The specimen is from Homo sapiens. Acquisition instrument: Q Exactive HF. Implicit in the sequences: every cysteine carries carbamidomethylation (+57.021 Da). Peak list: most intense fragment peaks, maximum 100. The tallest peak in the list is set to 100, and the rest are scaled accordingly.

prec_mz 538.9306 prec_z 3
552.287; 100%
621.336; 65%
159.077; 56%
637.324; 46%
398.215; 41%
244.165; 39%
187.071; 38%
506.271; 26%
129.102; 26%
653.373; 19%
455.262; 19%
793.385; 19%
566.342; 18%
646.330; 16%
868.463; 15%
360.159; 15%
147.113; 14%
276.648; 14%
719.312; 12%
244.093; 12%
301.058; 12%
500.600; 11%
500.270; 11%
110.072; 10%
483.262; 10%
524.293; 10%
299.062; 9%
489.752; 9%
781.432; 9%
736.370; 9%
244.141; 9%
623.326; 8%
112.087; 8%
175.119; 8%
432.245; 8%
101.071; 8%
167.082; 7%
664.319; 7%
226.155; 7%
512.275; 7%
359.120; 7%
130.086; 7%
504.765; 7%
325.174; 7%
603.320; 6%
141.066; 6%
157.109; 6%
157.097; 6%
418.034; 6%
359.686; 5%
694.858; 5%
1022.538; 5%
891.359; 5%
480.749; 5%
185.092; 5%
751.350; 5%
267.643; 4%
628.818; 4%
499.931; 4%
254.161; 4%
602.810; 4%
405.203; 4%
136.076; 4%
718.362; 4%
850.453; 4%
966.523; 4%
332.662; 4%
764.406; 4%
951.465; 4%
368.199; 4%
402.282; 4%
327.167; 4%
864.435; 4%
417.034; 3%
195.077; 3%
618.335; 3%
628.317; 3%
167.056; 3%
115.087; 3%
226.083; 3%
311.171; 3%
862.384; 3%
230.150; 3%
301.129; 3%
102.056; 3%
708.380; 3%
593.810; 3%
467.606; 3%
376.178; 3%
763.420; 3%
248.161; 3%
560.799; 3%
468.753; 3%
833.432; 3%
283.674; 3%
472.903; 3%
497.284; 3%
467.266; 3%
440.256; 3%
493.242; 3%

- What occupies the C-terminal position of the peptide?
  K = lysine.

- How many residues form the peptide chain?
  Residues: 15.

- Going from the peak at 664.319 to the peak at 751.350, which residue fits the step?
  Observed 87.031, residue mass 87.032, matched to serine (S).

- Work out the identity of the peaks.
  {"147.113": "y1 +K", "244.165": "y2 +P", "664.319": "y5 +PRS(+79.97)", "332.662": "y5(2+)", "751.350": "y6 +S", "376.178": "y6(2+)", "244.141": "b2 +RS", "398.215": "b4 +PG", "552.287": "b6 +PG", "276.648": "b6(2+)", "325.174": "b7(2+) +P", "736.370": "b8 +S", "864.435": "b9 +Q", "951.465": "b10 +S", "602.810": "b12(2+) +PR", "129.102": "y1-H2O", "130.086": "y1-NH3", "226.155": "y2-H2O", "157.097": "y3-H3PO4(2+)", "566.342": "y5-H3PO4", "283.674": "y5-H3PO4(2+)", "653.373": "y6-H3PO4", "781.432": "y7-H3PO4", "862.384": "y7-NH3", "868.463": "y8-H3PO4", "483.262": "y9-H3PO4(2+)", "1022.538": "y10-H3PO4", "267.643": "b6-H2O(2+)", "718.362": "b8-H2O", "359.686": "b8-H2O(2+)", "593.810": "b12-H2O(2+)", "637.324": "b13-H3PO4(2+)", "524.293": "a6", "708.380": "a8", "506.271": "precursor-H3PO4(3+)", "167.082": "internal-SP-H2O", "185.092": "internal-SP", "254.161": "internal-PR", "493.242": "internal-PGPGPS", "101.071": "Q immonium", "112.087": "R-NH3 immonium"}

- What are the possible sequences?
  RSPGPGPSQSPRS(+79.97)PK
Estimated confidence: 99%